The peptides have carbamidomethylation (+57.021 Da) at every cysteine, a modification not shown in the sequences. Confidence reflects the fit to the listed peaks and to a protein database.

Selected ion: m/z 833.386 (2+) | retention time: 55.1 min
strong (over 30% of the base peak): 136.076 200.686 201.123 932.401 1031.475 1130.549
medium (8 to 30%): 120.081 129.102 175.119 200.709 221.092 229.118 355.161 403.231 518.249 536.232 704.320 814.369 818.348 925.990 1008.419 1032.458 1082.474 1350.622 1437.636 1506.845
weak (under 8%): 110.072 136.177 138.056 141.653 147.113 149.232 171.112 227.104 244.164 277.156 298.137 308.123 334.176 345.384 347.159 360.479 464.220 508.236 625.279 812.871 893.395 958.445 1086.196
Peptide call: DLSGYVVNNADDLDR
Estimated confidence: 99%
Chemical formula: C69H108N20O28
Calculated monoisotopic mass: 1664.7642 Da
Intensity explained: 65%
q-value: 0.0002
Species: Apis mellifera
Neutral mass: 1664.757 Da
Assignments: {"imm. Y": 136.076, "y1": 175.119, "a2": 201.123, "int(GY)": 221.092, "b2": 229.118, "b3-H2O": 298.137, "int(SGY)": 308.123, "b4-H2O": 355.161, "y3": 403.231, "a5": 508.236, "y4": 518.249, "b5": 536.232, "y6": 704.320, "y7": 818.348, "y8": 932.401, "y9": 1031.475, "y10": 1130.549, "y12": 1350.622, "y13": 1437.636}

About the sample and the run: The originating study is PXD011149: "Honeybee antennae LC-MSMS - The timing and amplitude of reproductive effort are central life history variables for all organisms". Sample organism: Apis mellifera. Proteins were proteolysed with trypsin. Instrument used: Q Exactive.